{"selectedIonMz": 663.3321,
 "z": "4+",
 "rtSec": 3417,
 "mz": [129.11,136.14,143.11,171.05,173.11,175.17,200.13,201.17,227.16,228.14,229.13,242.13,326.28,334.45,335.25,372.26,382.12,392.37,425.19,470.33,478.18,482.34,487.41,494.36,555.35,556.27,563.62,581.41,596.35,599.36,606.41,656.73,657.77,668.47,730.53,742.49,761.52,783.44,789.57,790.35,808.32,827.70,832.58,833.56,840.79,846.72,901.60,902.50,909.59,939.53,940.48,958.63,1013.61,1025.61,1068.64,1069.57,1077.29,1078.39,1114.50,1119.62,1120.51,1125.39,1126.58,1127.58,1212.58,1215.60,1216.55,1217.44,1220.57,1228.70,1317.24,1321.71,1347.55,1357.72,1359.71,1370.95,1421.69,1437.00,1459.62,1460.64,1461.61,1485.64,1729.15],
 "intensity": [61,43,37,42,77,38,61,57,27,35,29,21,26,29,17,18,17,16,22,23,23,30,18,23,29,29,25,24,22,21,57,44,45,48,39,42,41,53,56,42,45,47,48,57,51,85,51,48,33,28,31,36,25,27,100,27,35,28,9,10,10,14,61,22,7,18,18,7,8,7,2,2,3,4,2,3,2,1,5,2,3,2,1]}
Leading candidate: IGNGGVEEIKGHPFFEGVDWGHIR
Est. probability: 0.99
Mods: none
Calculated monoisotopic mass: 2649.3088 Da
Intensity explained: 36%
Bond coverage: 14 of 23
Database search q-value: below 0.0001
Protein match: Serine/threonine-protein kinase 38-like (Stk38l, Q7TSE6)
Residues the ladder does not order: E7-H12, P13-F14, G17-V18, H22-I23
Peak labels: {"1068.64": "y9", "846.72": "y23+++", "1126.58": "y19++", "789.57": "y21+++", "783.44": "y6", "668.47": "y5", "827.70": "y14++ or y22+++", "171.05": "b2", "730.53": "y12++", "175.17": "y1", "143.11": "a2", "1077.29": "y18++", "482.34": "y4", "939.53": "y8", "1069.57": "y9 iso1", "470.33": "y8++ or a6", "596.35": "b12++", "425.19": "y3", "242.13": "y4++", "487.41": "y12+++", "1215.60": "y10", "382.12": "b5-NH3", "1459.62": "y12", "1460.64": "y12 iso1"}

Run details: The sample comes from Mus musculus. Experimental condition: strain: TX1072 female embryonic stem cell line or derived clone; material: embryonic stem cell nuclear extract; extract: anti-FLAG immunoprecipitation, on-bead digest. The proteins were cleaved with trypsin. Instrument: Orbitrap Fusion (fragmentation by HCD). Low-resolution MS/MS; allow 0.5 m/z on fragment masses.